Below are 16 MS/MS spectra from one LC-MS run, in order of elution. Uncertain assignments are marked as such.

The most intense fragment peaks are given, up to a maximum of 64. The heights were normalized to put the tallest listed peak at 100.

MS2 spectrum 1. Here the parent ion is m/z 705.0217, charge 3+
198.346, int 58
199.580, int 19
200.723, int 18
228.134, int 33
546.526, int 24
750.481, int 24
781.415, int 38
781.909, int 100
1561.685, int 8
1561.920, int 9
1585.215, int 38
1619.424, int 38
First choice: none found

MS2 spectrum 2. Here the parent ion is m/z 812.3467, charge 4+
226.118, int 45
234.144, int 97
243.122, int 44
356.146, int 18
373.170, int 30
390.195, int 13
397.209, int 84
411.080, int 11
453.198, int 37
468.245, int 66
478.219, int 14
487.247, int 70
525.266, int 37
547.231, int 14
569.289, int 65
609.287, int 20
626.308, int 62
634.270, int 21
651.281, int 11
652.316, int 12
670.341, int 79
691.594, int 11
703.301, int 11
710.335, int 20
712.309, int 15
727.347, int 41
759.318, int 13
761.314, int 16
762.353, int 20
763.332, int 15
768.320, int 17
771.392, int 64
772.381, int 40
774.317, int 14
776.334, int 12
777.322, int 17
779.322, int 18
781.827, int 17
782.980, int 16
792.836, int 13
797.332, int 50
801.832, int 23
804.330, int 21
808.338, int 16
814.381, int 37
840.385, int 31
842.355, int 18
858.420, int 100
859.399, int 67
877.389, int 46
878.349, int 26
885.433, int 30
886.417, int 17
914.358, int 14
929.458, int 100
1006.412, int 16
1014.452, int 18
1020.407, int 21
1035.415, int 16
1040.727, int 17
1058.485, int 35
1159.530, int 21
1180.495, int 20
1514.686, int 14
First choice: no peptide assigned

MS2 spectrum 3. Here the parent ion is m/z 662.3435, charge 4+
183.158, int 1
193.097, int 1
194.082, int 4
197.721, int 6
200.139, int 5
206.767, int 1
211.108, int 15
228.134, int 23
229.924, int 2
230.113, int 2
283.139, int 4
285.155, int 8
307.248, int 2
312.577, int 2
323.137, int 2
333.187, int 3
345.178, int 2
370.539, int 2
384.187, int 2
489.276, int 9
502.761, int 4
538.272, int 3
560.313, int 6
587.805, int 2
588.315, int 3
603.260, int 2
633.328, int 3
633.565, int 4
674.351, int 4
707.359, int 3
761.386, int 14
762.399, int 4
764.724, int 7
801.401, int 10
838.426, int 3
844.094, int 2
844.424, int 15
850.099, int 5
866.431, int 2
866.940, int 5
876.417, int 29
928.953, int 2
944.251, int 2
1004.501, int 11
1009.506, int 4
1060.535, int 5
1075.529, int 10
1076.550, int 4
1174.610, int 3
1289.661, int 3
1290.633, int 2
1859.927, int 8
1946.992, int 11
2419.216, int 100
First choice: not identified

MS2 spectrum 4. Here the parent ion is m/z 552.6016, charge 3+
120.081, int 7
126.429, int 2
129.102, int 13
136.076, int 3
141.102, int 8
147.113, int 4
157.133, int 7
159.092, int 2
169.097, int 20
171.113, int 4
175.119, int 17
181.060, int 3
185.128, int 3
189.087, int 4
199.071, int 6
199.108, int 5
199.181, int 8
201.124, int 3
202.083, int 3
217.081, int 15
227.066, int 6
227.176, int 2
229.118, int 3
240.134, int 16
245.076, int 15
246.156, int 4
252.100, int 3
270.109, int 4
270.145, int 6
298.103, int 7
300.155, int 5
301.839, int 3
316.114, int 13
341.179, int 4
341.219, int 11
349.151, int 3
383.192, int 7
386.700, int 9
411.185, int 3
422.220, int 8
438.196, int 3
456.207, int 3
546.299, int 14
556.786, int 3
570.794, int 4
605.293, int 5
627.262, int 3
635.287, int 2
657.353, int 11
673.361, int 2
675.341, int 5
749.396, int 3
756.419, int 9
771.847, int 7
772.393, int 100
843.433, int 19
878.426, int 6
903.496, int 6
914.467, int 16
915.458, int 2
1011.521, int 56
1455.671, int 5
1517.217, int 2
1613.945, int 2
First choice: unknown

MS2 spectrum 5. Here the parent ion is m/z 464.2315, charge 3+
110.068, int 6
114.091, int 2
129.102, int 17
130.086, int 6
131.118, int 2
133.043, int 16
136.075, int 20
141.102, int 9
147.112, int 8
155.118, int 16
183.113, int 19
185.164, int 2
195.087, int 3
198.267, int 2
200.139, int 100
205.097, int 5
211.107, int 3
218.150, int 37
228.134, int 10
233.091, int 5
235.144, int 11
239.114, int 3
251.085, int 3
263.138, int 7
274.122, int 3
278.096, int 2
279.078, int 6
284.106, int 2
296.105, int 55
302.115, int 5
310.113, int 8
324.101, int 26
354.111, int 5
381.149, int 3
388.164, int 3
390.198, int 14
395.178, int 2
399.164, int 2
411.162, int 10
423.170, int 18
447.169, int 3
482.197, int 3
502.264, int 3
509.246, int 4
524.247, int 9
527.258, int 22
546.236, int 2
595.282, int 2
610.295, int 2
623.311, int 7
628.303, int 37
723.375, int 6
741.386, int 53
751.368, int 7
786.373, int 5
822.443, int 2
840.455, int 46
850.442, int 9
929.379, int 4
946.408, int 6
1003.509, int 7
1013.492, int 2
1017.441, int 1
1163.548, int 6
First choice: no confident match

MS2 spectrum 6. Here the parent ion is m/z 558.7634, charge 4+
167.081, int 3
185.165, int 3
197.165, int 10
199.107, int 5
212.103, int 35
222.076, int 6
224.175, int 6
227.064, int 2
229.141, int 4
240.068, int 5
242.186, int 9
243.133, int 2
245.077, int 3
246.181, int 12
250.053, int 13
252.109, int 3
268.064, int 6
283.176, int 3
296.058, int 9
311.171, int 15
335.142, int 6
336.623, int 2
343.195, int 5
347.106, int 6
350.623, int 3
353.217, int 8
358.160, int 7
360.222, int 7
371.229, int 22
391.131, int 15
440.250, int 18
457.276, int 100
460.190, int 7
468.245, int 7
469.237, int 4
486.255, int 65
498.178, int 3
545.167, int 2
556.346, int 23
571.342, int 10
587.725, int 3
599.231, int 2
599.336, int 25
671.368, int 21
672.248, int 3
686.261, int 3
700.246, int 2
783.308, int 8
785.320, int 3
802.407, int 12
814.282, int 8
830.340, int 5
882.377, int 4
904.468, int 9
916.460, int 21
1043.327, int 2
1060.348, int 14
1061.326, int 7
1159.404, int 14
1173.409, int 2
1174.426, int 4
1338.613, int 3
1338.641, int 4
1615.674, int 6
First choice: none found

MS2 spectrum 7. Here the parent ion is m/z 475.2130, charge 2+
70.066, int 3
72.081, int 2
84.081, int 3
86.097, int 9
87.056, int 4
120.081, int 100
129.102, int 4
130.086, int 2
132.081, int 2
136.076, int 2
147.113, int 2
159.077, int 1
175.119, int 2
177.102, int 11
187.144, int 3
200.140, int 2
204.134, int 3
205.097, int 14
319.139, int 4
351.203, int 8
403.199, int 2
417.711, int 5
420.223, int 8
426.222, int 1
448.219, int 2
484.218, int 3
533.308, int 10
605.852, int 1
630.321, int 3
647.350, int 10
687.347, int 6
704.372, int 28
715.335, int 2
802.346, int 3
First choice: unidentified

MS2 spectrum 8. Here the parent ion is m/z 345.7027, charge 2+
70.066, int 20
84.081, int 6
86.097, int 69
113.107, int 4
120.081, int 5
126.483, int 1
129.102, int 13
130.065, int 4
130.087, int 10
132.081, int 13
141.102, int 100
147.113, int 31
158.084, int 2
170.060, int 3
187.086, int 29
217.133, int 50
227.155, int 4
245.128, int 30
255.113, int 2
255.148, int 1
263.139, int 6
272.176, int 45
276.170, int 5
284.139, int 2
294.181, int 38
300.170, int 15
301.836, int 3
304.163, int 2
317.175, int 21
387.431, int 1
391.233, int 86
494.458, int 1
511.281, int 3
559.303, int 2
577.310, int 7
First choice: no reliable match

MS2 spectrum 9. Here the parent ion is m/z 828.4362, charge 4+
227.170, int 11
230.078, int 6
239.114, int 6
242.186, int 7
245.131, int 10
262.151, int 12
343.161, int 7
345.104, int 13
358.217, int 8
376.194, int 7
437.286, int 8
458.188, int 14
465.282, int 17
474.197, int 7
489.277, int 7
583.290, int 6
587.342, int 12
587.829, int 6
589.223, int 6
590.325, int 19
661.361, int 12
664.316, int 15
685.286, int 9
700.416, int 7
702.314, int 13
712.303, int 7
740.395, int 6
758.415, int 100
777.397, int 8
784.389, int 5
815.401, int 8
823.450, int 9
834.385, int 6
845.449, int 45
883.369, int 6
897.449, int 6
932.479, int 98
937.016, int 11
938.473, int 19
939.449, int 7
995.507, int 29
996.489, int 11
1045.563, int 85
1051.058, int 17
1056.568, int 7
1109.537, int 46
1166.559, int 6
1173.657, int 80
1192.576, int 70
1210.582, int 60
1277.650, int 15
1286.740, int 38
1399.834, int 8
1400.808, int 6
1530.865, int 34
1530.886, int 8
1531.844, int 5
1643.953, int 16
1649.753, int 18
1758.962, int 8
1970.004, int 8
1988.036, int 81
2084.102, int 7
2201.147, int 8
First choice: unidentified
Seems to contain ions of: IITHPNFNGNTLDNDIMLIKLSSPATLNSR (4+, m/z 828.18): y2 = 262.15, y3 = 376.19, b4 = 465.28, y4 = 489.28, y5 = 590.33, y6 = 661.36, y7 = 758.42, b7 = 823.45, y8 = 845.45, y9 = 932.48, y10 = 1045.56, y11 = 1173.66, y12 = 1286.74, y13 = 1399.83, y14 = 1530.87, y15 = 1643.95, y18 = 1988.04

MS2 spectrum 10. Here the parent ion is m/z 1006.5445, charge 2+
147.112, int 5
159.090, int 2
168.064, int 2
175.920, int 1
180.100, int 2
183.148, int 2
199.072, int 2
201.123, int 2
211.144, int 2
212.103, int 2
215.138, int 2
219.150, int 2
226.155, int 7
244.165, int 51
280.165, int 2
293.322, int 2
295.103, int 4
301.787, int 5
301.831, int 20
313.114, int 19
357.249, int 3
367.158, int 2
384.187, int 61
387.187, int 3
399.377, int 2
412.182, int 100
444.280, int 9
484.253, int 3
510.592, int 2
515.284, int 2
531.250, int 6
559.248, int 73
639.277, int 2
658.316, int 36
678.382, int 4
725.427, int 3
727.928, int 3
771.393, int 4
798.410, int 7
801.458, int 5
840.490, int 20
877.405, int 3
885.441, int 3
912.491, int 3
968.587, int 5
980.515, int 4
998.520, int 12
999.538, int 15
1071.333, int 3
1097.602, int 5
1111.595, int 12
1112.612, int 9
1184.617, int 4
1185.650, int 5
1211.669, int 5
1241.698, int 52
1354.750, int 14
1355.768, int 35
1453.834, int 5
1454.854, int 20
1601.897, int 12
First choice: none found

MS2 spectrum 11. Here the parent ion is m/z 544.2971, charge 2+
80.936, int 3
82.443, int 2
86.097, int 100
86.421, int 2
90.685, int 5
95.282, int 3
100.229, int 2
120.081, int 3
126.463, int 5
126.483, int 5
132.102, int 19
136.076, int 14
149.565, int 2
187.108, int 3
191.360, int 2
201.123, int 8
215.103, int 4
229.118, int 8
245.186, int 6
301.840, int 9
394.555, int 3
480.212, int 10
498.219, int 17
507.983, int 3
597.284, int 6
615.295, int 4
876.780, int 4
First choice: no reliable match

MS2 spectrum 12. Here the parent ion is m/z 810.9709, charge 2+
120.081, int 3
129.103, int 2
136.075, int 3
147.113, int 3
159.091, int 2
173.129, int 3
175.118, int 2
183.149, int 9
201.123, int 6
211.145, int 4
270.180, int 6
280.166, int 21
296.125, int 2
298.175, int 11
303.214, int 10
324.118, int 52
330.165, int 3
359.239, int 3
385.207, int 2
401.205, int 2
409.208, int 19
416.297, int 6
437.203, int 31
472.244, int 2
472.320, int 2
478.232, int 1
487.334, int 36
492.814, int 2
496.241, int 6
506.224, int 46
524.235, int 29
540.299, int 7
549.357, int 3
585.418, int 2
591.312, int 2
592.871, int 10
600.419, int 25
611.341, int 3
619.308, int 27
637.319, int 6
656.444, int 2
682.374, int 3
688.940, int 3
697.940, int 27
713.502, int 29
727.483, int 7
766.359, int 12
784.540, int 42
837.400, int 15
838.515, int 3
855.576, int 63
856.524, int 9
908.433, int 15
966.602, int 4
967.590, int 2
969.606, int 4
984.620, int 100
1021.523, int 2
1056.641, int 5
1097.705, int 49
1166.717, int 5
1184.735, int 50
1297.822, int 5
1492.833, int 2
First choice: not identified

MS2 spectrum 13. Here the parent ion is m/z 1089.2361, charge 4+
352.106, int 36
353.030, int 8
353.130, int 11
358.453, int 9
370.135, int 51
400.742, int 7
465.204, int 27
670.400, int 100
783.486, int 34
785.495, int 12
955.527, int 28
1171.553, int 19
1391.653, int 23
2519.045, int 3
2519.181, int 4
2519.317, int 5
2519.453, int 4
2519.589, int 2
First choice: no reliable match

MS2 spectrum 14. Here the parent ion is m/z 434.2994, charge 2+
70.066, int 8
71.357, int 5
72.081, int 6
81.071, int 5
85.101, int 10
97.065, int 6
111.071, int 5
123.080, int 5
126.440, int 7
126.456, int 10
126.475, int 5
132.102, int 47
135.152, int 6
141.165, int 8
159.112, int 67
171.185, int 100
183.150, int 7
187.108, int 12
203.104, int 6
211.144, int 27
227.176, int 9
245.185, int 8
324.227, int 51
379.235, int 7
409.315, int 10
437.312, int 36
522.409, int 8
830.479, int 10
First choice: no peptide assigned

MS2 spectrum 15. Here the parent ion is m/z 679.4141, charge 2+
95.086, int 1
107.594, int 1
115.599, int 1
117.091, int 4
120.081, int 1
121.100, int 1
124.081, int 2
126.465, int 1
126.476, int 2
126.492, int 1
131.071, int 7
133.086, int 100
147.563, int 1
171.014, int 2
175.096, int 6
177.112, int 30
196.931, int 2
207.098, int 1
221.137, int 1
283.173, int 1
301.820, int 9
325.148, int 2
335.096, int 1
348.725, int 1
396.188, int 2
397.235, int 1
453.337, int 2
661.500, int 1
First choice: none found

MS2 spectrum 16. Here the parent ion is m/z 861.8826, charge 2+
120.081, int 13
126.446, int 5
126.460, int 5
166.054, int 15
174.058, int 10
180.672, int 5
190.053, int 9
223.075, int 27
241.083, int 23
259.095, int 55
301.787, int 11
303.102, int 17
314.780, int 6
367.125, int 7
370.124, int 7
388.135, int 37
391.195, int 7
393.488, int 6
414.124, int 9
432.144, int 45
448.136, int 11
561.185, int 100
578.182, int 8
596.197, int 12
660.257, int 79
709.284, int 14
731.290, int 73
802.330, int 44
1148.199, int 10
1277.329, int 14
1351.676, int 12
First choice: no peptide assigned

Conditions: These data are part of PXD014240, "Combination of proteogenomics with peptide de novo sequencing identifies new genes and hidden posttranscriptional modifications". Derived from Sordaria macrospora. Sample conditions: strain: R19027 (wild type); genotype: wild type; genome: PRJNA391581; material: mycelium; time: 7 days; medium: BMM liquid medium; method: trypsin digestion, pH 8. Cleavage enzyme: trypsin.